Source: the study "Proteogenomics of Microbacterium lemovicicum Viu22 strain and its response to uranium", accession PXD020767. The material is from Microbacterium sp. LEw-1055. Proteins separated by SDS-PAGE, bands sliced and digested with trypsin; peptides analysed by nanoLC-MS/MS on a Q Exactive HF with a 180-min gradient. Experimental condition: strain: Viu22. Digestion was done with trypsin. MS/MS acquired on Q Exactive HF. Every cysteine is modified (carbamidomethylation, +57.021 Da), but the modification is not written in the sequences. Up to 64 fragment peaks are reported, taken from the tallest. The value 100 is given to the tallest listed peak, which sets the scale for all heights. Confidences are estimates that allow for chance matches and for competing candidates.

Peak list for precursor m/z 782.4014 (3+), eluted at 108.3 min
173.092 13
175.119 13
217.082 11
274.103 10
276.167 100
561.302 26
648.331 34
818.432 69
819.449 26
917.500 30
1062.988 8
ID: AEQSLDDALVTDGIVGISGIDTR (confidence 0.90)
Modifications: none | Formula: C98H165N27O39 | Mass error: +2.8 ppm | Bond coverage: 6 of 22 | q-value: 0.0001 | Precursor neutral mass: 2344.182 Da | Order taken from the database: A1-I14, G16-I17, G19-D21
Fragment matches:
173.092 13 a2
175.119 13 y1
217.082 11 TD internal
274.103 10 TDG internal
276.167 100 y2
561.302 26 y5
648.331 34 y6
818.432 69 y8
819.449 26 ?
917.500 30 y9
1062.988 8 ?